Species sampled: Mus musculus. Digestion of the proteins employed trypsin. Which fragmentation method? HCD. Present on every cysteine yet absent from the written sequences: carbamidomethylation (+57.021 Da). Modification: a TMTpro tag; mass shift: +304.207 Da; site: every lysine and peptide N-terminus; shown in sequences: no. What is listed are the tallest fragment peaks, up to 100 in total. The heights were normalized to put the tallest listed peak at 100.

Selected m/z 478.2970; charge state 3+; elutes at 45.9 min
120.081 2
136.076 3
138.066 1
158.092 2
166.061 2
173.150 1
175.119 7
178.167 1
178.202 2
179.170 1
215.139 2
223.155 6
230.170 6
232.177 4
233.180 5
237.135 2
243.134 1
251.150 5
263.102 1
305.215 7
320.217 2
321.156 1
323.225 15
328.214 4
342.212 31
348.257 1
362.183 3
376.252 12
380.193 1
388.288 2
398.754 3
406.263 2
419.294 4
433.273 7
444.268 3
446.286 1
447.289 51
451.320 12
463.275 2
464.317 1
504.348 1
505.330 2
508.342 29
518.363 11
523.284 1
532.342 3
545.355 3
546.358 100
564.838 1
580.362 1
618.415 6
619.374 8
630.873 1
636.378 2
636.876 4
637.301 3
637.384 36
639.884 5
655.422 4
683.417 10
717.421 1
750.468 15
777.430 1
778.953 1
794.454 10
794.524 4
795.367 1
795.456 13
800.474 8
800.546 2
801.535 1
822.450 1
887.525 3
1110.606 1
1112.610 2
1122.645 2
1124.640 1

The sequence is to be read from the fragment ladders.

Precursor record: m/z 478.2970 | charge 3+ | neutral mass 1431.869 Da.

The y ladder begins at 19.018 (water plus a proton) and is read from the C-terminus:
y1 451.320: +432.302 = K(+304.21)
y2 508.342: +57.022 = G
y3 637.384: +129.042 = E
y4 750.468: +113.084 = L/I
y5 887.525: +137.057 = H
End of the y ladder to MH+: 545.35 = a gap (could be L/I + Q, after taking off the terminal +304.21, in either order)

b series read N-terminus first; origin at a proton (1.007):
b1 376.252: +375.245 = A with the terminal +304.21
b2 447.289: +71.037 = A
b3 546.358: +99.069 = V
b4 683.417: +137.059 = H

The peptide assignment is AAVHLEGK, for which the calculated mass is 1431.869 Da. These steps cannot tell L from I.

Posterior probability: 99%
Assigned peaks: 546.36: b3; 447.29: b2; 637.38: y3; 342.21: b4++; 508.34: y2; 750.47: y4; 451.32: y1; 376.25: b1; 518.36: a3; 683.42: b4; 619.37: y3-H2O; 305.22: intact tag; 223.16: internal HL-CO; 251.15: internal HL; 419.29: a2; 655.42: a4; 444.27: y5++; 887.53: y5; 398.75: b5++; 362.18: internal HLE-H2O; 237.14: internal VH; 463.28: b6++; 215.14: internal LE-CO; 380.19: internal HLE; 348.26: a1; 243.13: internal LE